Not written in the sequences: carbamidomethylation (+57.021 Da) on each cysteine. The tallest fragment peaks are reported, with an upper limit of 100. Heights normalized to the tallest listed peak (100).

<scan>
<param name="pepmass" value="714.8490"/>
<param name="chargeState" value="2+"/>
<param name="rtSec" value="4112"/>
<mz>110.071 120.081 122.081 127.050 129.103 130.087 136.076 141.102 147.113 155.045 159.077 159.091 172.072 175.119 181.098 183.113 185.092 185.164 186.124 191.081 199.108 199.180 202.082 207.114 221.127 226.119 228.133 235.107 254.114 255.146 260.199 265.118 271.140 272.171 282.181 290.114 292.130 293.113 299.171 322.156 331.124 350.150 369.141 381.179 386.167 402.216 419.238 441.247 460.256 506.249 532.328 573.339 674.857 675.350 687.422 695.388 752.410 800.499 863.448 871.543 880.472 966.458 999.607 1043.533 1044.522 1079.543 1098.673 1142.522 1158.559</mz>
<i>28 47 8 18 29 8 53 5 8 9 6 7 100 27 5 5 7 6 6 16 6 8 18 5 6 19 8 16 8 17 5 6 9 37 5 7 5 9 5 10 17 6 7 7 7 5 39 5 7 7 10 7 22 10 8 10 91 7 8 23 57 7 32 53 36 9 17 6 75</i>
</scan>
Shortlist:
#1 GNVDYQGYIFPR [almost certain]
Protein match: EndoU domain-containing protein (LOC101254411, A0A3Q7HU84) | Protein positions: 339-350 | Protein's organism: Solanum lycopersicum | Observed mass: 1427.683 Da | Order taken from the database: G1-N2
Identified fragments: immonium F at 120.081 | immonium Y at 136.076 | b2-NH3 at 155.045 | b2 at 172.072 | y1 at 175.119 | b3-NH3 at 254.114 | y2-NH3 at 255.146 | b3 at 271.140 | y2 at 272.171 | internal YQ at 292.130 | b4-NH3 at 369.141 | b4 at 386.167 | y3-NH3 at 402.216 | y3 at 419.238 | y4 at 532.328 | y5 at 695.388 | y6 at 752.410 | y7-NH3 at 863.448 | y7 at 880.472 | y8 at 1043.533 | y9 at 1158.559

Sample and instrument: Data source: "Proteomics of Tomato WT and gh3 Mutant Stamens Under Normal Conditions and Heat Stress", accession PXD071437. Sample source (organism): Solanum lycopersicum. The sample: strain: Micro-Tom; material: stamens from 10 mm floral buds. Proteins were digested with trypsin. Instrument used: Q Exactive.